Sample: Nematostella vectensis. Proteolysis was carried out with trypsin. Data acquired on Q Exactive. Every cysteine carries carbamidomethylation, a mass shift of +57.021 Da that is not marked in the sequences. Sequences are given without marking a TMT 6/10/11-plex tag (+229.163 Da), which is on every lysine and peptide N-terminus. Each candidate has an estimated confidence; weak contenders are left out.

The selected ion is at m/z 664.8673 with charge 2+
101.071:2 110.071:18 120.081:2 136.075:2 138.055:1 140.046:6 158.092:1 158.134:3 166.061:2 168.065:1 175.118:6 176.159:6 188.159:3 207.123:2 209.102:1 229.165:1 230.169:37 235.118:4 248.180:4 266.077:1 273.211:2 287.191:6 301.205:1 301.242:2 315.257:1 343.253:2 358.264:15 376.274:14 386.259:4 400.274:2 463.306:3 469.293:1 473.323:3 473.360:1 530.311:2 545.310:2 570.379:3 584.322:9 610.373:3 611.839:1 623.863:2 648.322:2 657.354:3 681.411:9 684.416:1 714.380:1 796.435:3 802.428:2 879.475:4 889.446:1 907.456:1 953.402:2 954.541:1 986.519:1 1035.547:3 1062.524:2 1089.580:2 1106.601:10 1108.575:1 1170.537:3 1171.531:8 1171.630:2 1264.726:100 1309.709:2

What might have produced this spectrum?
- GVM[Oxidation]DAFSK: secure

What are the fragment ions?
immonium F at 120.081, tag ion at 230.169, b1 at 287.191, a2 at 358.264, y1 at 376.274, b2 at 386.259, y2 at 463.306, b3-CH4SO at 469.293, b4-CH4SO at 584.322, y3 at 610.373, b4 at 648.322, y4 at 681.411, y5 at 796.435, b6-CH4SO at 802.428, y6-CH4SO at 879.475

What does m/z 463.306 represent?
m/z 463.306 is due to y2, that is, the last 2 residues (SK), charge 1+.

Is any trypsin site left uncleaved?
No missed sites.